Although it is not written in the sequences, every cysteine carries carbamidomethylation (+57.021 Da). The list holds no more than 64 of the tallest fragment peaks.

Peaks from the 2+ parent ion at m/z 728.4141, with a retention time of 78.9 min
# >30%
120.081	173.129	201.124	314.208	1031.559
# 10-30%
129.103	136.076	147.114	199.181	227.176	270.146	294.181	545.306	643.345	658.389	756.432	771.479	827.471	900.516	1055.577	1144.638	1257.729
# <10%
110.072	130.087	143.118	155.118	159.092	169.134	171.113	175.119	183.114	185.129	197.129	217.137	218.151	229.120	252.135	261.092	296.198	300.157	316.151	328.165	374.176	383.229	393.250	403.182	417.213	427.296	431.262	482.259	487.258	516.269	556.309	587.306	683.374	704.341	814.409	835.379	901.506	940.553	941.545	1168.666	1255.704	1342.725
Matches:
#1 LSSLDLAISYVFK [99%]
Mods: none
Chemical formula: C69H110N14O20
Theoretical neutral mass: 1454.8021 Da
Mass error: +7.9 ppm
Explained intensity: 60%
Observed mass: 1454.814 Da
Matched peaks:
y(1)	147.114
y(2)	294.181
y(3)	393.250
y(4)	556.309
y(5)	643.345
y(6)	756.432
y(7)	827.471
y(8)	940.553
y(9)	1055.577
y(10)	1168.666
y(11)	1255.704
y(12)	1342.725
b(2)	201.124
b(5)	516.269
b(9)	900.516
y(1)-H2O	129.103
y(1)-NH3	130.087
b(2)-H2O	183.114
b(3)-H2O	270.146
b(4)-H2O	383.229
b(11)-H2O	1144.638
a(2)	173.129
int(LA)	185.129
int(LD)	229.120
int(DLA)	300.157
int(SLD)	316.151
int(SSLD)	403.182
immonium F	120.081
immonium Y	136.076

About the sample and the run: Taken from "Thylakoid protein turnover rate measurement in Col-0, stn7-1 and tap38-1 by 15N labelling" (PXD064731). Origin (species): Arabidopsis thaliana. Digestion enzyme: trypsin. Peptides were fragmented with HCD and the spectra were recorded on Orbitrap Exploris 240.